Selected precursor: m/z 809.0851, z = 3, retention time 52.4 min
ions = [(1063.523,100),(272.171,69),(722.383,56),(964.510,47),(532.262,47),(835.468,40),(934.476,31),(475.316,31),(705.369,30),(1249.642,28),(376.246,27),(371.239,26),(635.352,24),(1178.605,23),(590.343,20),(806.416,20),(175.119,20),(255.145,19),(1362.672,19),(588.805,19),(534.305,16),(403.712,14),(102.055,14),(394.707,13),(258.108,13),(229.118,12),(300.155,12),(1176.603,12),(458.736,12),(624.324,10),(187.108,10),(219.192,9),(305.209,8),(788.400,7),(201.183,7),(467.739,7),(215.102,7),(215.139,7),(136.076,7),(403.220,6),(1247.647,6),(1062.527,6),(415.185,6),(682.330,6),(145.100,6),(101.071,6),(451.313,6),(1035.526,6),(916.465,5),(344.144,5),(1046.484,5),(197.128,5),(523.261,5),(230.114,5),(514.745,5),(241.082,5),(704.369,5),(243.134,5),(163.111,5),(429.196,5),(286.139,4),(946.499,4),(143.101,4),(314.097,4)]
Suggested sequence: (itraq8)-AVDDTQEIADVEISTYVPR [very high, 99%]
Mods: an iTRAQ 8-plex tag on the N-terminus
Formula: C98[13C]7H169N26[15N]O38
Calculated mass: 2424.2327 Da
Mass error: +0.3 ppm
Backbone bonds with an ion: 18 of 18
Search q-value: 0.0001
Cleavage: one end was not made by the enzyme
Stretches of unproven order: none
Fragment ions:
101.071,immonium Q
102.055,immonium E
136.076,immonium Y
175.119,y1
187.108,int. VD-CO
197.128,int. VP
215.102,int. VD
215.139,int. EI-CO
229.118,int. VE
230.114,int. TQ
243.134,int. EI
255.145,y2-NH3
258.108,int. QE
272.171,y2
286.139,int. ADV
300.155,int. IAD
344.144,int. DVE
371.239,y3
376.246,b1
415.185,int. ADVE
429.196,int. EIAD
475.316,b2
534.305,y4
590.343,b3
635.352,y5
704.369,y6-H2O
705.369,b4
722.383,y6
788.400,b5-H2O
806.416,b5
835.468,y7
916.465,b6-H2O
934.476,b6
946.499,y8-H2O
964.510,y8
1035.526,a7
1046.484,b7-NH3
1063.523,b7
1176.603,b8
1178.605,y10
1247.647,b9
1249.642,y11
1362.672,b10

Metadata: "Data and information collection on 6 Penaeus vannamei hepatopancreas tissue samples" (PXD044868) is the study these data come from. The biological material was derived from Penaeus vannamei. Protease used: trypsin. The measurements were made on Q Exactive HF.